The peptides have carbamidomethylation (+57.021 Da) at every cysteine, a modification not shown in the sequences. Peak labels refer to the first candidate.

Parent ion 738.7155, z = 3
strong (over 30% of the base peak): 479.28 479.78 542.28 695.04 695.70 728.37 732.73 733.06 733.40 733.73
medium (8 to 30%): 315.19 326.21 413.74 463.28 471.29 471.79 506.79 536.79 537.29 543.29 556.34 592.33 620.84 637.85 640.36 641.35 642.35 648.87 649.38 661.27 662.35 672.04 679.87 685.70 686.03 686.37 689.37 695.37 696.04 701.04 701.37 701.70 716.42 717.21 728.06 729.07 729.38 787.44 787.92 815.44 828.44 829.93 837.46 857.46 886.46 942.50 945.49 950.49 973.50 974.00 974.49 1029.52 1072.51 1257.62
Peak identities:
- 326.21: y3 +GHL
- 542.28: y5 +SE
- 641.35: y6 +V
- 728.37: y7 +S
- 479.28: y9 2+ +TK
- 1072.51: y10 +D
- 536.79: y10 2+
- 829.93: y15 2+
- 886.46: y16 2+ +I
- 950.49: y17 2+ +Q
- 315.19: b3 +SNL
- 556.34: b5 +QI
- 942.50: b8 +RET
- 471.79: b8 2+
- 1029.52: b9 +S
- 1257.62: b11 +LD
- 679.87: b12 2+ +T
- 787.44: b14 2+ +KS
- 973.50: b18 2+
- 695.04: b19 3+ +H
- 733.06: precursor-H2O 3+
- 543.29: y5 iso1
Best candidate: SNLQIRETSLDTKSVSEGHL
Posterior probability: 0.99
Formula: C92H156N28O35 | Calculated monoisotopic mass: 2213.1288 Da | Error: -1.9 ppm | Intensity explained: 41% | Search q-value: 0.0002 | Source protein: Glial fibrillary acidic protein (GFAP, P14136) | Measured neutral mass: 2213.125 Da | Order not fixed by the main ion series: S1-L3, R6-T8, S16-E17

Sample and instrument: The material is from Homo sapiens. Experimental condition: material: neural retina; clinical group: healthy (no visual impairment). Proteins were digested with chymotrypsin. The mass spectrometer was timsTOF Pro 2. Fragment m/z values are accurate only to about 0.5.